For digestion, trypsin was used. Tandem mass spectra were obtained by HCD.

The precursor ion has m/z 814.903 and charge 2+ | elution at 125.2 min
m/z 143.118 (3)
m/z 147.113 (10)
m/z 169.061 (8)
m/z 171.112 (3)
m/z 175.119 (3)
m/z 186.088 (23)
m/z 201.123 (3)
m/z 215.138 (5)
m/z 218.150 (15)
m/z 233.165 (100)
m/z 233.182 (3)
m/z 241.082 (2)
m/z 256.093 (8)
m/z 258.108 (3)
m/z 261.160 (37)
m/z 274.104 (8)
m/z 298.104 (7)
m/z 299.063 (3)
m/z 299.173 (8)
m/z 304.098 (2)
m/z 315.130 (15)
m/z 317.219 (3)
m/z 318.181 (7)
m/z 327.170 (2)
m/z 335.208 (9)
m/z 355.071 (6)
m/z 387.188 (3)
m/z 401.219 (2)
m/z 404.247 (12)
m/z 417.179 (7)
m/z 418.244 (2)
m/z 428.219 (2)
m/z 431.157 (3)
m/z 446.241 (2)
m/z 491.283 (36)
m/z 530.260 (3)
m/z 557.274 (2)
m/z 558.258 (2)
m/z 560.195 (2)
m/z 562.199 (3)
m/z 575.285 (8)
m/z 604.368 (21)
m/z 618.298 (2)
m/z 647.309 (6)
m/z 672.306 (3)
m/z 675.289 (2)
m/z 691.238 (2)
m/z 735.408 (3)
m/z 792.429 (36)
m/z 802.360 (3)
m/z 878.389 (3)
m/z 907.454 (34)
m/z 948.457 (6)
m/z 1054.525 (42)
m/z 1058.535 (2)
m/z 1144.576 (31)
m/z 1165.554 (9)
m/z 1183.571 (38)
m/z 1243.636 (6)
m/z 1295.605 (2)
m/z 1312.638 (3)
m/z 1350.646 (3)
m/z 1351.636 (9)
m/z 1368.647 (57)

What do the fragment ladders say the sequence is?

With m/z 814.903 and charge 2+, the precursor has a neutral mass of 1627.791 Da.

Beginning at water plus a proton (19.018), read the y ions from the C-terminus:
y1 147.113: +128.095 = K
y2 218.150: +71.037 = A
y3 317.219: +99.069 = V
y4 404.247: +87.028 = S
y5 491.283: +87.036 = S
y6 604.368: +113.085 = L/I
y7 735.408: +131.040 = M
y8 792.429: +57.021 = G
y9 907.454: +115.025 = D
y10 1054.525: +147.071 = F
y11 1183.571: +129.046 = E
y13 1368.647: +185.076 = a gap (could be A + N, or G + Q, in either order)
Last y ion to whole peptide (MH+): 260.15 = a gap (could be F + L/I, in either order)

b series, read from the N-terminus, beginning at a proton (1.007):
b2 261.160: +260.153 = a gap (could be F + L/I, in either order)
b3 318.181: +57.021 = G
b4 446.241: +128.060 = Q
b5 575.285: +129.044 = E

Together the steps give <260.153>GQEFDGMLSSVAK, with each open stretch written as its mass. Read L as L or I.

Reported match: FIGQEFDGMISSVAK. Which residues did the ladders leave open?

260.153: FI, 260.152 by calculation
Its calculated mass is 1627.792 Da, and the precursor gives 1627.791.

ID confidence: 99%
Labelled peaks: 143.118 = internal-IG-CO, 147.113 = y1, 171.112 = internal-IG, 186.088 = internal-GQ, 201.123 = y2-NH3, 218.150 = y2, 233.165 = a2, 258.108 = internal-QE, 261.160 = b2, 299.173 = internal-IGQ, 304.098 = internal-DGM, 315.130 = internal-GQE, 317.219 = y3, 318.181 = b3, 404.247 = y4, 417.179 = internal-DGMI, 418.244 = a4, 446.241 = b4, 491.283 = y5, 557.274 = b5-H2O, 558.258 = b5-NH3, 575.285 = b5, 604.368 = y6, 647.309 = y12-H2O^2, 735.408 = y7, 792.429 = y8, 907.454 = y9, 1054.525 = y10, 1165.554 = y11-H2O, 1183.571 = y11, 1350.646 = y13-H2O, 1368.647 = y13